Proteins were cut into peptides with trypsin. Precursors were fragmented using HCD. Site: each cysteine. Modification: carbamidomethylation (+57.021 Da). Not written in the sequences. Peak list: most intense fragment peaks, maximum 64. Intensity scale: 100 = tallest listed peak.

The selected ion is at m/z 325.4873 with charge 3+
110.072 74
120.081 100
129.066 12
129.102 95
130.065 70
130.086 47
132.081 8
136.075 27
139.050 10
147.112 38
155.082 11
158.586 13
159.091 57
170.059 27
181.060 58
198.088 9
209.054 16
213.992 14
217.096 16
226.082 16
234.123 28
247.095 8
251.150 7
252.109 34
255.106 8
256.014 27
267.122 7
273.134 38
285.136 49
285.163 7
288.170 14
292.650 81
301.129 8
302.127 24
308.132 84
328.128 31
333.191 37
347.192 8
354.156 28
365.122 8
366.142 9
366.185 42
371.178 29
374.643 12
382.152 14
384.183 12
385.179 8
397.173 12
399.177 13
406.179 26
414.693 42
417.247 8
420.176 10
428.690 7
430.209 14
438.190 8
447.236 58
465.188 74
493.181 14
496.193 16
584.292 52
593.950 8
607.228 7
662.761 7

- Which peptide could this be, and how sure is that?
    ENFHNWK (99%)

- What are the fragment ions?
  120.081,F immonium
129.102,y1-H2O
292.650,y4++
110.072,H immonium
447.236,y3
159.091,W immonium
584.292,y4
130.086,y1-NH3
366.185,y5++
414.693,y6-NH3++
147.112,y1
333.191,y2
226.082,b2-H2O
430.209,y3-NH3
158.586,y2-NH3++
399.177,internal-NFH
438.190,internal-HNW

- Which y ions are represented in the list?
  y1, y2, y3, y4 and y5.